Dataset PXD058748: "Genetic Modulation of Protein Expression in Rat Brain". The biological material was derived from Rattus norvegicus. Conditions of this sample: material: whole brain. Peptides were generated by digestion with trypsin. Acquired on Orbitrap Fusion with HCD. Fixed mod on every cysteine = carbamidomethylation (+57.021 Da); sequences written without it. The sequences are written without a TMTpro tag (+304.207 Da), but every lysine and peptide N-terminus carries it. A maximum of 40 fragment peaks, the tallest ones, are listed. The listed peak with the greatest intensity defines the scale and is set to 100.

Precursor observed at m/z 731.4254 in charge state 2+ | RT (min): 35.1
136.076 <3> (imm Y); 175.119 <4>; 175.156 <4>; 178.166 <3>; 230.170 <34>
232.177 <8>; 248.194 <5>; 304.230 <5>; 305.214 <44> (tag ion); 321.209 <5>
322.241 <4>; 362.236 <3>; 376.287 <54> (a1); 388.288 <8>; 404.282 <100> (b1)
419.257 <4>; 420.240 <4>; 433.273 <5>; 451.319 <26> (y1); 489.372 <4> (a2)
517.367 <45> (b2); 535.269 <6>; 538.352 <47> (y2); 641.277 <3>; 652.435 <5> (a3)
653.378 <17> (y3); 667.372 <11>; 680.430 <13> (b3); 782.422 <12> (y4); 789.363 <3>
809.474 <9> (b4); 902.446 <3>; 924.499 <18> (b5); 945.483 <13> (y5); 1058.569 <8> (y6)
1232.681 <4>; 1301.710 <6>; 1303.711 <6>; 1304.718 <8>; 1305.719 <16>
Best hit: VIYEDSK, 99%
Mods: only the fixed ones | Monoisotopic mass: 1460.8372 Da | Mass error: -0.6 ppm | Matched intensity: 72% | Backbone bonds with an ion: 6 of 6 | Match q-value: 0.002